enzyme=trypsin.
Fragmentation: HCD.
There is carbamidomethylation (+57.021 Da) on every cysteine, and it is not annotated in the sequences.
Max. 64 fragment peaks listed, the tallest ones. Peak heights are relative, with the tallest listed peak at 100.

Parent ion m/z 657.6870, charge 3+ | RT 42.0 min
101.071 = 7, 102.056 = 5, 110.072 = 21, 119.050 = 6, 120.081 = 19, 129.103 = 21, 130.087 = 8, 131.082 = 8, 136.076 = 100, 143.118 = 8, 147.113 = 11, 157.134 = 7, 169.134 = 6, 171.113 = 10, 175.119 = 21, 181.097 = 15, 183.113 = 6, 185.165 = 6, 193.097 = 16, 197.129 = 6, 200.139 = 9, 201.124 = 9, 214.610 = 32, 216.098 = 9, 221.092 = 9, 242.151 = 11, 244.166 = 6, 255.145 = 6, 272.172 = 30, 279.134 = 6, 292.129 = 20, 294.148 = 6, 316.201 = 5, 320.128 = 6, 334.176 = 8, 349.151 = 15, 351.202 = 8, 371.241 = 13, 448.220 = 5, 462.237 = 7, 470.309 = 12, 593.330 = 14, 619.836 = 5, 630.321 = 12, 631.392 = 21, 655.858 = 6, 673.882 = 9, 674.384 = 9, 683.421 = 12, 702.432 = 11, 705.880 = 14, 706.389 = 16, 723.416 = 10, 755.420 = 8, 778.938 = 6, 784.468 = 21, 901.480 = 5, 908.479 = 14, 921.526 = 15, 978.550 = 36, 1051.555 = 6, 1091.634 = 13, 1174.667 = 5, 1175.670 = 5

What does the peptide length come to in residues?
Its length is 18 residues.

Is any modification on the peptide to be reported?
Yes. To be listed: oxidation on M8.

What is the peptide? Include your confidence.
- IGYQVTAM[+15.9949]IGHTNVVVPR, 0.99

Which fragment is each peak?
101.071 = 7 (Q immonium), 102.056 = 5 (unknown), 110.072 = 21 (H immonium), 119.050 = 6 (unknown), 120.081 = 19 (unknown), 129.103 = 21 (unknown), 130.087 = 8 (unknown), 131.082 = 8 (unknown), 136.076 = 100 (Y immonium), 143.118 = 8 (a2+), 147.113 = 11 (unknown), 157.134 = 7 (unknown), 169.134 = 6 (internal-VP-CO), 171.113 = 10 (b2+), 175.119 = 21 (y1+), 181.097 = 15 (unknown), 183.113 = 6 (internal-VT-H2O), 185.165 = 6 (unknown), 193.097 = 16 (internal-GY-CO), 197.129 = 6 (internal-VP), 200.139 = 9 (unknown), 201.124 = 9 (internal-VT), 214.610 = 32 (unknown), 216.098 = 9 (internal-TN), 221.092 = 9 (internal-GY), 242.151 = 11 (unknown), 244.166 = 6 (unknown), 255.145 = 6 (y2-NH3+), 272.172 = 30 (y2+), 279.134 = 6 (unknown), 292.129 = 20 (internal-YQ), 294.148 = 6 (unknown), 316.201 = 5 (unknown), 320.128 = 6 (internal-TAM[+15.9949]), 334.176 = 8 (b3+), 349.151 = 15 (internal-GYQ), 351.202 = 8 (unknown), 371.241 = 13 (y3+), 448.220 = 5 (internal-GYQV), 462.237 = 7 (b4+), 470.309 = 12 (y4+), 593.330 = 14 (unknown), 619.836 = 5 (y11++), 630.321 = 12 (unknown), 631.392 = 21 (unknown), 655.858 = 6 (unknown), 673.882 = 9 (y13-CH4SO++), 674.384 = 9 (y13-CH4SO++ isotope), 683.421 = 12 (y6+), 702.432 = 11 (unknown), 705.880 = 14 (y13++), 706.389 = 16 (unknown), 723.416 = 10 (y14-CH4SO++), 755.420 = 8 (y14++), 778.938 = 6 (unknown), 784.468 = 21 (y7+), 901.480 = 5 (unknown), 908.479 = 14 (unknown), 921.526 = 15 (y8+), 978.550 = 36 (y9+), 1051.555 = 6 (unknown), 1091.634 = 13 (y10+), 1174.667 = 5 (y11-CH4SO+), 1175.670 = 5 (y11-CH4SO+ isotope)